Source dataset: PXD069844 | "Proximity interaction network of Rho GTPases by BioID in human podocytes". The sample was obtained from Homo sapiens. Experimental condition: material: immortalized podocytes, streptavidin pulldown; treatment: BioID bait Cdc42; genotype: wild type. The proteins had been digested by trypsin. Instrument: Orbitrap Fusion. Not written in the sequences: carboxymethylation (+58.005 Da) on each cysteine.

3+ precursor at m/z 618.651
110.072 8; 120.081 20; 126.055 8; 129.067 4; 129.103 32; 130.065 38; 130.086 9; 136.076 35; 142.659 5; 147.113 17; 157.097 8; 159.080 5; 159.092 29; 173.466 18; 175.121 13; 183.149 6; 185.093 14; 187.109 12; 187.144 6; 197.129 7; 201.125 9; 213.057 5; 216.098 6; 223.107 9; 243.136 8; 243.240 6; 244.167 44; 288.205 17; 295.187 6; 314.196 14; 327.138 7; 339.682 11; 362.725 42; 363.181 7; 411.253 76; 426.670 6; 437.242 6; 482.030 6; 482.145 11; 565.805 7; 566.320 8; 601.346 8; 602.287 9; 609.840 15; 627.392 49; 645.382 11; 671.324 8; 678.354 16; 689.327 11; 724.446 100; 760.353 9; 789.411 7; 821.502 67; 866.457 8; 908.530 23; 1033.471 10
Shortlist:
1. NTEKESAWSPPPIEIR [firm]
Calculated monoisotopic mass: 1852.9319 Da | Backbone bonds with an ion: 10 of 15 | Protein's organism: Homo sapiens | Neutral mass: 1852.931 Da | Residues whose order the peaks leave open: N1-T2, E3-E5, P12-E14
Fragment annotation:
157.10  int SP-CO
159.08  int SA
159.09  immonium W
175.12  y1
185.09  int SP
216.10  b2
243.14  int IE
288.21  y2
314.20  y5^2+
327.14  b3-H2O
362.73  y6^2+
411.25  y7^2+
437.24  int PPIE
602.29  b5
627.39  y5
689.33  b6
724.45  y6
760.35  b7
821.50  y7
908.53  y8
1033.47  b9